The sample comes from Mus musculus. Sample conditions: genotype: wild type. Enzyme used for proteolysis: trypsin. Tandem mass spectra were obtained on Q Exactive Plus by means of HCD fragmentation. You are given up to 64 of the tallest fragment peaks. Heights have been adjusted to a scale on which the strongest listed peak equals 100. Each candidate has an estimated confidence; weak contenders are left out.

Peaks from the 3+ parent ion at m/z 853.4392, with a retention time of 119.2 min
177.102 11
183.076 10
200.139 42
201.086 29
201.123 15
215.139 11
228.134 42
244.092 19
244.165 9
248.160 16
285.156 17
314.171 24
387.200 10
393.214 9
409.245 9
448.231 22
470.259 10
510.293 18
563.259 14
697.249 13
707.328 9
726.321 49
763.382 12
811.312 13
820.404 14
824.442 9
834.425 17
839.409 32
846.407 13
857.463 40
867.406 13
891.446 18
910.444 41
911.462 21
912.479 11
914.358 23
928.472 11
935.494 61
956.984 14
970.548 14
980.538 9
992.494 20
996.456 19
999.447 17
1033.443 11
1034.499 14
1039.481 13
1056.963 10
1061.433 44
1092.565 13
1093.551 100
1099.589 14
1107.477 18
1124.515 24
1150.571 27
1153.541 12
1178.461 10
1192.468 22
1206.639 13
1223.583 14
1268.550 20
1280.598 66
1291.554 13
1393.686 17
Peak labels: y2 +TK = 248.160; y4 +YV = 510.293; y7 +NSI = 824.442; y10 +PGD = 1093.551; y11 +I = 1206.639; y17^2 = 928.472; y18^2 +G = 956.984; y19^2 +A = 992.494; y21^2 +SI = 1092.565; b3 +GLG = 228.134; y16-17^2 = 891.446; a3 = 200.139; int(AGGV) = 285.156
ID: GLGFSIAGGVGNQH(cam)IPGDNSIYVTK - very low, 35%